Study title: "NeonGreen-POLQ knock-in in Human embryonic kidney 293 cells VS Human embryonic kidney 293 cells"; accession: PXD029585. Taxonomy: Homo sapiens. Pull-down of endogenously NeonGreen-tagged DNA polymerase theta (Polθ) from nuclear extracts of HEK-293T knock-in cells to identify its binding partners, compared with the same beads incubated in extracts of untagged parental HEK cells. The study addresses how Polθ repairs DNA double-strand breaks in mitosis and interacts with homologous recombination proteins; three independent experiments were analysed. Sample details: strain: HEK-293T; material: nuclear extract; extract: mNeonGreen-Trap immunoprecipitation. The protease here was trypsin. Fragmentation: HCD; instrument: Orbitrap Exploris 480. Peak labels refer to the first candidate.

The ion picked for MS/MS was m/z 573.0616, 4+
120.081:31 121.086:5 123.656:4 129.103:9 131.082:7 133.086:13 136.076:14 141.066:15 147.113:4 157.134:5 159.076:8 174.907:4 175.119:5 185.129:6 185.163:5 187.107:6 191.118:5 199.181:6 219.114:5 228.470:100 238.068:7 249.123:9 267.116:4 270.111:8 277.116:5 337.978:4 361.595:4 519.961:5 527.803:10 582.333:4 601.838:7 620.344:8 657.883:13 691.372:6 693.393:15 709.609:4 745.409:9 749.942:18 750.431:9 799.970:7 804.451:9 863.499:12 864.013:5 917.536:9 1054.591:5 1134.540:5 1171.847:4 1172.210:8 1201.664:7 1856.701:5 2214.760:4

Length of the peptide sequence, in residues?
21 residues in total.

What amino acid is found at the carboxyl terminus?
Lysine, K.

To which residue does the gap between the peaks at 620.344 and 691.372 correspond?
A difference of 71.028 is observed; it matches alanine (A), residue mass 71.037.

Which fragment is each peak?
120.081 = imm(F), 121.086 = imm(F) M+1, 129.103 = y1-H2O, 131.082 = a2, 141.066 = b2-H2O, 147.113 = y1, 159.076 = b2, 270.111 = b3-H2O, 527.803 = y9 2+, 620.344 = y5, 657.883 = y11 2+, 691.372 = y6, 693.393 = y12 2+, 749.942 = y13 2+, 804.451 = y7, 863.499 = y16 2+, 917.536 = y8, 1054.591 = y9, 1201.664 = y10

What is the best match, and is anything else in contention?
GTEFEGAVIALFHLLATRTDK, 99%

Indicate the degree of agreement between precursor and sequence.
We calculate m/z 573.0614, so the error is +0.4 ppm.

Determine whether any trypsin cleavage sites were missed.
Total missed: 1 (after R18).